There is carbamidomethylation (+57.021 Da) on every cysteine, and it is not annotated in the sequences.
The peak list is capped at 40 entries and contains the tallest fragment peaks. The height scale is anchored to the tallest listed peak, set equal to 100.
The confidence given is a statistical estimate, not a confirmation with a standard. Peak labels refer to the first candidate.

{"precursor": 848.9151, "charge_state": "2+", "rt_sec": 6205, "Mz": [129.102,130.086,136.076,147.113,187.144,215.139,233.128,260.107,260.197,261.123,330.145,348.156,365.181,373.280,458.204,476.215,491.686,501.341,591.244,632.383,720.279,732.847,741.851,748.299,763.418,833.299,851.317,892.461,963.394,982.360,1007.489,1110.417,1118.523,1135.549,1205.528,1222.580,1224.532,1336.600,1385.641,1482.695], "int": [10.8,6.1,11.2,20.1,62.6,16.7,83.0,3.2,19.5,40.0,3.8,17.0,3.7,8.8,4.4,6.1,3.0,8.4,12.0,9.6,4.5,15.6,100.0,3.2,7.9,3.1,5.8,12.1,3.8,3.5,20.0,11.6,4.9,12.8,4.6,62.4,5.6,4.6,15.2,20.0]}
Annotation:
ion	m/z
y1	147.113
y2	260.197
y3	373.280
y4	501.341
y5	632.383
y6	763.418
y7	892.461
y8	1007.489
y9	1135.549
y10	1222.580
y11	1385.641
y12	1482.695
y12^2+	741.851
b2	215.139
y1-H2O	129.102
y1-NH3	130.086
y9-NH3	1118.523
y12-H2O^2+	732.847
a2	187.144
int(PY-CO)	233.128
int(MQ)	260.107
int(PY)	261.123
int(PYS-H2O)	330.145
int(PYS)	348.156
int(PYSQ)	476.215
int(PYSQD)	591.244
int(PYSQDE)	720.279
imm(Y)	136.076
Putative IDs:
  TLPYSQDEMMQIIK, probability 99%
Elemental formula: C74H121N17O24S2
Share of listed intensity explained: 92%
Protein's organism: Nematostella vectensis
Neutral mass: 1695.816 Da
Order not shown by the fragments: T1-L2

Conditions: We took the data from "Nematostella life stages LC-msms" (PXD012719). The specimen is from Nematostella vectensis. Proteins were subjected to digestion with trypsin. Precursors were fragmented using HCD; instrument: Q Exactive.